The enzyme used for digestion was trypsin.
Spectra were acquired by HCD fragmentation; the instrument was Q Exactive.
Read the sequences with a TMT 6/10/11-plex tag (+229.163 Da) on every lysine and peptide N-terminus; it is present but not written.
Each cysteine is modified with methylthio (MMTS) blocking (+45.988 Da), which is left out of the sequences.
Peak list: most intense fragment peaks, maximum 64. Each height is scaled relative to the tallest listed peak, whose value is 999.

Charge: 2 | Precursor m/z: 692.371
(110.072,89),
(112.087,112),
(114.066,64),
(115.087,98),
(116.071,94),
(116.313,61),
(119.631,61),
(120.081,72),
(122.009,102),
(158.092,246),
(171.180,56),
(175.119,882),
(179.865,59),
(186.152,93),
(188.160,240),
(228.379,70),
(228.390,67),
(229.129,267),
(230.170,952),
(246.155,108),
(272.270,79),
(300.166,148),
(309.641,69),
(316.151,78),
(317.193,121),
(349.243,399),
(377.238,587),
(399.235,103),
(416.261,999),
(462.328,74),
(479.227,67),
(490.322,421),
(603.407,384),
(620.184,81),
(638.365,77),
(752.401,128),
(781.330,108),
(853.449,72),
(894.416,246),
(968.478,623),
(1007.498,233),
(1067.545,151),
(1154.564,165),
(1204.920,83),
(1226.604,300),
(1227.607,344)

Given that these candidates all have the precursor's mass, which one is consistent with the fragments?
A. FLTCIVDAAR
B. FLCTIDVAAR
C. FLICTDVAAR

C (FLICTDVAAR). In terms of matched b and y ions, the counts are 9 for A, 11 for B and 14 for C.

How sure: 99%
Fragment annotation:
mz,ion
112.087,immonium R-NH3
120.081,immonium F
158.092,y1-NH3
175.119,y1
229.129,y2-NH3
230.170,cleaved tag
246.155,y2
300.166,y3-NH3
316.151,int. TDV
317.193,y3
349.243,a1
377.238,b1
399.235,y4-NH3
416.261,y4
462.328,a2
490.322,b2
603.407,b3
752.401,b4
781.330,y7
853.449,b5
894.416,y8
968.478,b6
1007.498,y9
1067.545,b7